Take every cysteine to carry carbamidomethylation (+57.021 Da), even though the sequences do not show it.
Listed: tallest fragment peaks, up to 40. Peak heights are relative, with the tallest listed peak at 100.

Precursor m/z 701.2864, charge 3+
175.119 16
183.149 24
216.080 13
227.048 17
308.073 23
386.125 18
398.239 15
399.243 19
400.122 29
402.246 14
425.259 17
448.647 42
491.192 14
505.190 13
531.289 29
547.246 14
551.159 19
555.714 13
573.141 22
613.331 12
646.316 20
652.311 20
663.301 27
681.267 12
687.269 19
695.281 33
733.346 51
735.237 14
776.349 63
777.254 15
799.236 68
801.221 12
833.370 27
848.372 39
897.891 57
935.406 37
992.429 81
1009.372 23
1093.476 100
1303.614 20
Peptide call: CM(ox)ENPEPITGSDSDENLR with a sodium ion in place of a proton (+21.982 Da); the site is not settled
Probability: 90%
From protein: Condensin complex subunit dpy-26 (dpy-26, G5EGE9)
Organism: Caenorhabditis elegans
Precursor neutral mass: 2100.837 Da
What each peak is: y1 (175.119); y3 (402.246); y4 (531.289); y5 (646.316); y6 (733.346); y7 (848.372); y8 (935.406); y9 (992.429); y10 (1093.476); y10++ (547.246); y12 (1303.614); y12++ (652.311); y14++ (776.349); y15++ (833.370); y16++ (897.891); b2 (308.073); b4 (551.159); b6 (799.236); b8 (1009.372); b6-CH4SO (735.237); precursor-H2O+++ (695.281)

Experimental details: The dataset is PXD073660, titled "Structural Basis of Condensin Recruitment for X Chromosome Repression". The biological material was derived from Caenorhabditis elegans. Experimental condition: treatment: BS3 cross-linking; dose: 0.5 mM BS3; extract: in-gel trypsin digest of cross-linked bands. Digestion: trypsin. The measurements were made on Orbitrap Ascend.